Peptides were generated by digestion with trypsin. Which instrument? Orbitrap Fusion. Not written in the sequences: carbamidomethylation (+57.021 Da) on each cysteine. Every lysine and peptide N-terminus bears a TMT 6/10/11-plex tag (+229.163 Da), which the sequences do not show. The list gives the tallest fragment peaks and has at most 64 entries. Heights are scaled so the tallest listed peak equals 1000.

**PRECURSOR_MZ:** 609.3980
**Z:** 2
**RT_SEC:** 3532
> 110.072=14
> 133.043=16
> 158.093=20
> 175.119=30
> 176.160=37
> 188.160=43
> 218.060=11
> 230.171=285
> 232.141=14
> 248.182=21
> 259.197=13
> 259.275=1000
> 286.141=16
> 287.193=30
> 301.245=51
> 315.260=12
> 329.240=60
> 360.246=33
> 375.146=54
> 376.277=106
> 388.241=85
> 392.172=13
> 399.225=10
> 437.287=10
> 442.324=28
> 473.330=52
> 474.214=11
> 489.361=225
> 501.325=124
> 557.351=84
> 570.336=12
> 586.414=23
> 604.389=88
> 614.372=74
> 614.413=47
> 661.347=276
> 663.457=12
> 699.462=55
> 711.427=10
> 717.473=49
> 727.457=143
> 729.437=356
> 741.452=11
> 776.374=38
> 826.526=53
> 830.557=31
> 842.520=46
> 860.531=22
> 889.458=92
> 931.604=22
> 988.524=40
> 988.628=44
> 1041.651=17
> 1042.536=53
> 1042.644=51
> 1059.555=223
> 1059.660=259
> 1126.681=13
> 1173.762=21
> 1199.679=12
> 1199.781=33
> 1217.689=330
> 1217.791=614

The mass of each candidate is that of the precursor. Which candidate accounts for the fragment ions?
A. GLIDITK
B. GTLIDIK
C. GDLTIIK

GTLIDIK, candidate B.

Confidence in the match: near certain, 99%
Ion assignments:
230.171 → cleaved tag
259.197 → a1
287.193 → b1
360.246 → a2
376.277 → y1
388.241 → b2
473.330 → a3
489.361 → y2
501.325 → b3
586.414 → a4
604.389 → y3
614.413 → b4
699.462 → y4-H2O
711.427 → b5-H2O
717.473 → y4
729.437 → b5
830.557 → y5
842.520 → b6
931.604 → y6
1217.791 → precursor
Likely interfering peptide: VLDGLVCGR, charge 2, m/z 609.35; its peaks: y1 175.119, y2 232.141, y3 392.172, b2 442.324, b3 557.351, b4 614.372, y6 661.347, b5 727.457, y7 776.374, b6 826.526, y8 889.458